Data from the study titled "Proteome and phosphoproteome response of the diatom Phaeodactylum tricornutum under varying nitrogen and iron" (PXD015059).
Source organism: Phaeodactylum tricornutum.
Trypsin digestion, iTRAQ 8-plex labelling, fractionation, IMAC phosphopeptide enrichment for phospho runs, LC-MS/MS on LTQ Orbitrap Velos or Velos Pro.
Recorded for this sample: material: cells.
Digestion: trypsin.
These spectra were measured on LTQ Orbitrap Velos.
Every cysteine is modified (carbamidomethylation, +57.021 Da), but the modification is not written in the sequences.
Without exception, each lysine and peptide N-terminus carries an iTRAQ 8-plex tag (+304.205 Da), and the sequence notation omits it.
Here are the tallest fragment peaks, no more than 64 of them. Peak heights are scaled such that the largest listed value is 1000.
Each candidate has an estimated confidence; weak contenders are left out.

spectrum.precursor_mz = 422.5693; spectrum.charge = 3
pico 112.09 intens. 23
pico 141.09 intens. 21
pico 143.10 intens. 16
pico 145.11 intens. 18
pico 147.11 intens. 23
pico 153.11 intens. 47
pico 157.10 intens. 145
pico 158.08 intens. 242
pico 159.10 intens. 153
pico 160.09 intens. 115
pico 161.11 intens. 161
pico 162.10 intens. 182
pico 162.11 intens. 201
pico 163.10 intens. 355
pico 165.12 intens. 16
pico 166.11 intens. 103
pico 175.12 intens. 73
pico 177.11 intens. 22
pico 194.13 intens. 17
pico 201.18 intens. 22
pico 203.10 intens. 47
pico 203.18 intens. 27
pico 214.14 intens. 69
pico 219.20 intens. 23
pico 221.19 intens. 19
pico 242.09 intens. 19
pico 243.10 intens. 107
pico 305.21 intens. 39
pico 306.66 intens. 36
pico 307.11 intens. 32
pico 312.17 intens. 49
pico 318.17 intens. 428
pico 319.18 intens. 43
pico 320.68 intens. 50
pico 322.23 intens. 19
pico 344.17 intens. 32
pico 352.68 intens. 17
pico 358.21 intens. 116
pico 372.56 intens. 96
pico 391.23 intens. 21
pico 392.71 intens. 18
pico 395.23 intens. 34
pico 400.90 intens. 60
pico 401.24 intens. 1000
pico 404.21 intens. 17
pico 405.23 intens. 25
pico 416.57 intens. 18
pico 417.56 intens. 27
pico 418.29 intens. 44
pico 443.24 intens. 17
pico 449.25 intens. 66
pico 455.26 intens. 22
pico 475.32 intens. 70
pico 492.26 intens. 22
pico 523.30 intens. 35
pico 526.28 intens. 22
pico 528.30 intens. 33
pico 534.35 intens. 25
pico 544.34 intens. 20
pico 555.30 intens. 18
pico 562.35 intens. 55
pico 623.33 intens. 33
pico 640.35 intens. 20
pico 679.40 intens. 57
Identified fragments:
175.12,y1 +R
166.11,y2²⁺ +R
352.68,y5²⁺ +PM(ox)E
418.29,b1 +L
475.32,b2 +G
562.35,b3 +S
443.24,y3-NH3
640.35,y5-CH4SO
320.68,y5-CH4SO²⁺
344.17,y5-NH3²⁺
544.34,b3-H2O
534.35,a3
401.24,precursor-CH4SO³⁺
416.57,precursor-H2O³⁺
112.09,imm(R-NH3)
Peptide: LGSPM(ox)ERR - good, 90%
Mods: oxidation on M5; Intensity explained: 31%; Backbone bonds with an ion: 5 of 7; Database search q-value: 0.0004; From protein: Heat shock protein Hsp70 (HSP70F, B7GE61); Position in protein: 689-696; Taxon: Phaeodactylum tricornutum; Order not fixed by the main ion series: P4-E6